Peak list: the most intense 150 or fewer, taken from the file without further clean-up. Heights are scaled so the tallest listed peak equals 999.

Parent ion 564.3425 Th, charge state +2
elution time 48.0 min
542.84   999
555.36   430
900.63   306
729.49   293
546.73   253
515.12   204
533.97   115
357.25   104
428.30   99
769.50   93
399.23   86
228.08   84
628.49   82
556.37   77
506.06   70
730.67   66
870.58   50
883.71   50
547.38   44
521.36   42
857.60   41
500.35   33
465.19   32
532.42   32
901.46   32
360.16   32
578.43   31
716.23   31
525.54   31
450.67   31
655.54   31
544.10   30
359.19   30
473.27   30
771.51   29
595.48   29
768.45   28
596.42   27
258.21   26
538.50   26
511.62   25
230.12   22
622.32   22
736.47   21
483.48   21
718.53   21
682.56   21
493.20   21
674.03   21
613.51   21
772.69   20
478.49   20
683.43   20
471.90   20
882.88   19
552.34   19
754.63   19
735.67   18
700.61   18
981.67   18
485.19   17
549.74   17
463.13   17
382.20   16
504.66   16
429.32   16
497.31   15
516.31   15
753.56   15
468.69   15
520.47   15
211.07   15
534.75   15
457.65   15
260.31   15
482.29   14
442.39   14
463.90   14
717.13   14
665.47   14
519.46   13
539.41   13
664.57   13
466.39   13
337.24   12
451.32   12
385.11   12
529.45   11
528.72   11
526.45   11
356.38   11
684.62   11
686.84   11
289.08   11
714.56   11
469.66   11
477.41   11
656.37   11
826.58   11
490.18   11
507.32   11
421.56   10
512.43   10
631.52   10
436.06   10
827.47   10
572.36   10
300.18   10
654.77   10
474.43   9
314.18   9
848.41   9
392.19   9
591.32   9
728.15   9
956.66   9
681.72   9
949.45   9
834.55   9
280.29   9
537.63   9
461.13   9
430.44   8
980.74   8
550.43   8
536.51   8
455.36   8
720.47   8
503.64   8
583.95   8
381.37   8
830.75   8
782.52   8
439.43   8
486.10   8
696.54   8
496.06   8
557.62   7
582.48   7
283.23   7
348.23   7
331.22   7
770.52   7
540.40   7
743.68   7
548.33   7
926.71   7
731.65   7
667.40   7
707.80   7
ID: VQK(+43.01)TISAPLK (strong)
Formula: C50H90N14O15
Calculated monoisotopic mass: 1126.6710 Da
Explained intensity: 35%
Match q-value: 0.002
Protein: Ribose import binding protein RbsB (rbsB, P36949)
Precursor neutral mass: 1126.670 Da
Stretches of unproven order: V1-Q2, P8-K10
Peak labels:
357.25 → y(3) +PLK
428.30 → y(4) +A
628.49 → y(6) +IS
729.49 → y(7) +T
900.63 → y(8) +K(+43.01)
228.08 → b(2) +VQ
399.23 → b(3) +K(+43.01)
500.35 → b(4) +T
613.51 → b(5) +I
771.51 → b(7) +SA
595.48 → b(5)-H2O
515.12 → y(9)++ or y(5)
555.36 → precursor-H2O++
429.32 → y(4) M+1
730.67 → y(7) M+1
901.46 → y(8) M+1

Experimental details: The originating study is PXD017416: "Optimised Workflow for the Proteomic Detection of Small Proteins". Biological source: Bacillus subtilis subsp. subtilis str. 168. Sample details: strain: 168 trp+; material: cells; extract: Lys-C digest; method: LTQ Orbitrap Elite, CID. Fragmentation was done with CID. The fragment scans are low resolution (about ±0.5 m/z).